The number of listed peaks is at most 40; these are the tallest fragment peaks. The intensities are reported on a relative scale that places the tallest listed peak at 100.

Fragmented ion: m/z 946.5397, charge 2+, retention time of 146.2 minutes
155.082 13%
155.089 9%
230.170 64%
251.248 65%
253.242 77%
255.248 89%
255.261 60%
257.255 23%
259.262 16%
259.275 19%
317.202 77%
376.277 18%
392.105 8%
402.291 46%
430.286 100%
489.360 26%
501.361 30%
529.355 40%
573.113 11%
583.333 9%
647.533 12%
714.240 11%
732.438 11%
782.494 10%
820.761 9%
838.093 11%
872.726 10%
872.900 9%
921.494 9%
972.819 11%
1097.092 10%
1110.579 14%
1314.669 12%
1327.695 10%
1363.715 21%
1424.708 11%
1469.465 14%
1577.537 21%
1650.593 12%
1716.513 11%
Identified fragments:
  230.170 tag ion
  317.202 b1
  376.277 y1
  402.291 a2
  430.286 b2
  489.360 y2
  501.361 a3
  529.355 b3
  732.438 y5
  782.494 b6
  1110.579 y8
  1363.715 y11
Peptide call: (tmt)-SLVPGVFC(cam)AGADLK(tmt)
Confidence in the match: very high, 99%
Mods: a TMT 6/10/11-plex tag on the N-terminus, carbamidomethylation on C8 and a TMT 6/10/11-plex tag on K14; Calculated mass: 1891.0643 Da; Mass error: +0.3 ppm; Protein's organism: Cyprinodon variegatus; Neutral mass: 1891.065 Da

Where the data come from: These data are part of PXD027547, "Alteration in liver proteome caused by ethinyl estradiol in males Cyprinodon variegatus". Biological source: Cyprinodon variegatus. The sample: run type: fraction series; material: liver; sex: male; TMT mix: 5 ethinyl estradiol 100 ng/L pools and 5 solvent control (DMSO) pools; time: 7 days exposure. Proteolysis was carried out with trypsin. The mass spectrometer used for acquisition was LTQ Orbitrap Elite.